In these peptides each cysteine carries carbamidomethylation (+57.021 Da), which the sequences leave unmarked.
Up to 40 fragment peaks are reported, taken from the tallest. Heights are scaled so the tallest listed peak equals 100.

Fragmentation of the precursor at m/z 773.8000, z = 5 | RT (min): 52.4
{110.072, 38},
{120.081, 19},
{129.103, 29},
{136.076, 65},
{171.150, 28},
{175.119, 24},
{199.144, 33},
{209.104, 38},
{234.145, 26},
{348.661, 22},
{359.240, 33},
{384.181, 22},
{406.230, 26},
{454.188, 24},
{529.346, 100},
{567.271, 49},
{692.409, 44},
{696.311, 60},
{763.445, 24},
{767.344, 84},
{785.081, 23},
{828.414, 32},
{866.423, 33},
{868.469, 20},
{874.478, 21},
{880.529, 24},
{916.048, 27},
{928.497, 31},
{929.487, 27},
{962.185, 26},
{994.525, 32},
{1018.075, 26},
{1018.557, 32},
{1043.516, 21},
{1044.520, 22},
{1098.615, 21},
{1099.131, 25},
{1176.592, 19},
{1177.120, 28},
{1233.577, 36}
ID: HAMNLEAVN(deam)TYEGTHDIHALILGRAITGIQAFTASK
Estimated probability: 0.80
Other contenders: nothing close
Assignments:
| m/z | ion |
|---|---|
| 234.15 | y2 |
| 406.23 | y4 |
| 880.53 | y17++ |
| 916.05 | y18++ |
| 1098.62 | y21++ |
| 928.50 | y26+++ |
| 962.19 | y27+++ |
| 209.10 | b2 |
| 454.19 | b4 |
| 567.27 | b5 |
| 696.31 | b6 |
| 348.66 | b6++ |
| 767.34 | b7 |
| 384.18 | b7++ |
| 866.42 | b8 |
| 129.10 | y1-H2O |
| 110.07 | imm. H |
| 120.08 | imm. F |
| 136.08 | imm. Y |

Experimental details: The sample is from Homo sapiens. Proteolytic enzyme: trypsin. Method used for fragmentation: HCD.